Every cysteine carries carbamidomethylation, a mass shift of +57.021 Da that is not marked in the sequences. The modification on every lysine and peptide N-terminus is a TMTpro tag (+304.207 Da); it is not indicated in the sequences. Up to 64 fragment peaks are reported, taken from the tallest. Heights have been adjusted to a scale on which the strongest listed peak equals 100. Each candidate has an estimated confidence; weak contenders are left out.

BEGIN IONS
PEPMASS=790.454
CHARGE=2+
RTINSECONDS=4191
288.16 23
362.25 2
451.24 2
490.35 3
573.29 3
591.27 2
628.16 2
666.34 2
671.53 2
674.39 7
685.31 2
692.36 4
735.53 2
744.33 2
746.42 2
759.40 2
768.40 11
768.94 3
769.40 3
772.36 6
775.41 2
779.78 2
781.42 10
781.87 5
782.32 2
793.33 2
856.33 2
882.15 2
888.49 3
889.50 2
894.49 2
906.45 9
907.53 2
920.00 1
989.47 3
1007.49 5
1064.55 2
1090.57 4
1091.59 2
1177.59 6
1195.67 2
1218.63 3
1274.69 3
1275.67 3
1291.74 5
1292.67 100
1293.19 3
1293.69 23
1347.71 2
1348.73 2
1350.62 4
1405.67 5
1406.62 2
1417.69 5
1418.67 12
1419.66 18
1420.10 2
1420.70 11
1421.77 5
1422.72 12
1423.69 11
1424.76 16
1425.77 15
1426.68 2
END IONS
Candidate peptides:
  GQTTTLTGLDIR - 0.99
Matched intensity: 46%
Cleavages seen: 10 of 11
Marked peaks:
288.16: y_2
1090.57: y_10
1218.63: y_11
362.25: b_1
490.35: b_2
591.27: b_3
692.36: b_4
906.45: b_6
1007.49: b_7
1064.55: b_8
1177.59: b_9
1292.67: b_10
1405.67: b_11
775.41: b_5-18
1274.69: b_10-18
1275.67: b_10-17
781.42: precursor-18^2
907.53: b_6+i
1091.59: y_10+i
1406.62: b_11+i

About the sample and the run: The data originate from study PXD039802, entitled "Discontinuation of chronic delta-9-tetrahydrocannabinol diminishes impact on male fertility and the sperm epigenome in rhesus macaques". The biological source of the sample is Macaca mulatta. Recorded for this sample: run type: fraction series; material: seminal fluid; mixed conditions: pre-THC, moderate THC, heavy THC and post-discontinuation samples plus pooled reference. The protease here was trypsin. The mass spectrometer was Orbitrap Fusion. Fragment masses are of low resolution, good to about 0.5 m/z.